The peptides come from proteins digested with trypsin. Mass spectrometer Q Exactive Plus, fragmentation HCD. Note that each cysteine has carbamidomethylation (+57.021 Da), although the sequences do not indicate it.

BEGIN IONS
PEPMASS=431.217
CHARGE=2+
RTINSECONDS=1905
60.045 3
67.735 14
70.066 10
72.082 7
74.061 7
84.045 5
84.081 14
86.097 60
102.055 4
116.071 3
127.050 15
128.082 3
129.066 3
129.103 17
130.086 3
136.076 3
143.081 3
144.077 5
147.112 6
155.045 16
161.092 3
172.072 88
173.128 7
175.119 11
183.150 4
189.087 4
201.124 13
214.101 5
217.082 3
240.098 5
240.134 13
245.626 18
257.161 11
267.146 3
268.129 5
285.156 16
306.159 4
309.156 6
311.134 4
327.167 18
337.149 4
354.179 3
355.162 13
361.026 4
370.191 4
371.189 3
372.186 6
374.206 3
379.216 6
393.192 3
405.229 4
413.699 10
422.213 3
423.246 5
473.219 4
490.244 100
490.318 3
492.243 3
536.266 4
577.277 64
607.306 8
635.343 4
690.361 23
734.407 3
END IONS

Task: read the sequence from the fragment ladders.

The precursor ion at m/z 431.217 carries charge 2+, so its neutral mass is 860.419 Da.

y series read C-terminus first; origin at water plus a proton (19.018):
y1 175.119: +156.101 = R
y2 306.159: +131.040 = M
y3 393.192: +87.033 = S
y4 490.244: +97.052 = P
y5 577.277: +87.033 = S
y6 690.361: +113.084 = L/I
From the last y ion to the intact peptide (MH+): 171.07 = possibly G + N

The b-ion series, read from the N-terminus, with a start of 1.007 (one proton):
b2 172.072: +171.065 = possibly G + N
b3 285.156: +113.084 = L/I
b4 372.186: +87.030 = S

Sequence with mass gaps: <171.065>LSPSMR. Read L as L or I.

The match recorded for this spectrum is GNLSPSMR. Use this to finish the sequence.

Gap 171.065 -> GN (171.064)
Peptide mass: 860.417 Da (calculated).

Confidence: 99%
Fragment ions:
| m/z | ion |
|---|---|
| 60.045 | imm. S |
| 70.066 | imm. P |
| 86.097 | imm. L/I |
| 144.077 | a2 |
| 155.045 | b2-NH3 |
| 172.072 | b2 |
| 173.128 | internal-LS-CO |
| 175.119 | y1 |
| 201.124 | internal-LS |
| 245.626 | y4²⁺ |
| 257.161 | a3 |
| 267.146 | b3-H2O |
| 268.129 | b3-NH3 |
| 285.156 | b3 |
| 306.159 | y2 |
| 354.179 | b4-H2O |
| 355.162 | b4-NH3 |
| 372.186 | b4 |
| 393.192 | y3 |
| 422.213 | precursor-H2O²⁺ |
| 473.219 | y4-NH3 |
| 490.244 | y4 |
| 577.277 | y5 |
| 690.361 | y6 |